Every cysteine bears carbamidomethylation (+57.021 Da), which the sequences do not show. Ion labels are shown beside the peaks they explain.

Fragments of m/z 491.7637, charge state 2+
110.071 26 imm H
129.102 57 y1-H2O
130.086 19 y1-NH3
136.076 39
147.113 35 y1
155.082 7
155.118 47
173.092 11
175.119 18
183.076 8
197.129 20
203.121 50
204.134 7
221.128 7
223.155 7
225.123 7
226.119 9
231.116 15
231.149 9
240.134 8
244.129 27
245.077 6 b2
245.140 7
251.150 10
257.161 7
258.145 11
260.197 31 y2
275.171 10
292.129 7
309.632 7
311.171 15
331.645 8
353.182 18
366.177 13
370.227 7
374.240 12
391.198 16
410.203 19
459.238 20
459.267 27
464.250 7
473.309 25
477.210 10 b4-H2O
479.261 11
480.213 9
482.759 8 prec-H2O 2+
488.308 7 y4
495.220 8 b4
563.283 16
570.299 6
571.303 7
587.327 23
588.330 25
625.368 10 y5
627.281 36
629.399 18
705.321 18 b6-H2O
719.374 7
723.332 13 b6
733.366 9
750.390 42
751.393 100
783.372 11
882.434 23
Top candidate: EDIHIDLK - very high, 99%
Mods: none
Chemical formula: C43H71N11O15
Calculated mass: 981.5131 Da
Mass error: -0.3 ppm
Share of listed intensity explained: 22%
Bond coverage: 5 of 7
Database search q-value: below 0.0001

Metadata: The study's record names Sulfurospirillum multivorans and Sulfurospirillum cavolei NBRC 109482. Sample conditions: material: cells; extract: crude extract, short SDS gel cleanup. The digest was prepared with trypsin. Data were collected with HCD fragmentation on Orbitrap Fusion.